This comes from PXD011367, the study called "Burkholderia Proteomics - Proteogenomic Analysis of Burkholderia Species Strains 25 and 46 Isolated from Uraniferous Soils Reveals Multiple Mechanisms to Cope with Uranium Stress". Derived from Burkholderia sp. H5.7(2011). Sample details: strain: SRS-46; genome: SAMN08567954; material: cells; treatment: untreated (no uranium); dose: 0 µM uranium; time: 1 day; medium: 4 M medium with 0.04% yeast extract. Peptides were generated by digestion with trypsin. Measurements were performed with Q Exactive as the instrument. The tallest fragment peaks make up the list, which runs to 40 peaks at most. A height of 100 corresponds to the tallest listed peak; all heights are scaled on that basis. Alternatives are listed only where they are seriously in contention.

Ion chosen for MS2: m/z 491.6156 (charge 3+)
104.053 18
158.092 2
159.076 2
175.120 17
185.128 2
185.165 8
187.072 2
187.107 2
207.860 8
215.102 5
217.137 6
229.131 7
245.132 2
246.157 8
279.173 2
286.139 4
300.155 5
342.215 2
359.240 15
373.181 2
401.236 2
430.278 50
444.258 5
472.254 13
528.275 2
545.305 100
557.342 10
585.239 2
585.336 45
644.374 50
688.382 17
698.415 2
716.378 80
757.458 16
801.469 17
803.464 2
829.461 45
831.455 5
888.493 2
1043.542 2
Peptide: SREVLMLVDALAR
Estimated probability: 0.99
Molecular formula: C63H113N19O19S | Error: +4.7 ppm | Matched intensity: 94% | Order not shown by the fragments: S1-E3
Matched peaks:
104.053 18 imm(M)
158.092 2 y1-NH3
159.076 2 int. DA-CO
175.120 17 y1
185.128 2 int. AL
185.165 8 n/a
187.072 2 int. DA
187.107 2 int. VD-CO
207.860 8 n/a
215.102 5 int. VD
217.137 6 int. LM-CO
229.131 7 y2-NH3
245.132 2 int. LM
246.157 8 y2
279.173 2 n/a
286.139 4 int. VDA
300.155 5 int. DAL
342.215 2 y3-NH3
359.240 15 y3
373.181 2 b3
401.236 2 n/a
430.278 50 y4
444.258 5 a4
472.254 13 b4
528.275 2 y5-NH3
545.305 100 y5
557.342 10 a5
585.239 2 n/a
585.336 45 b5
644.374 50 y6
688.382 17 a6
698.415 2 n/a
716.378 80 b6
757.458 16 y7
801.469 17 a7
803.464 2 n/a
829.461 45 b7
831.455 5 n/a
888.493 2 y8
1043.542 2 n/a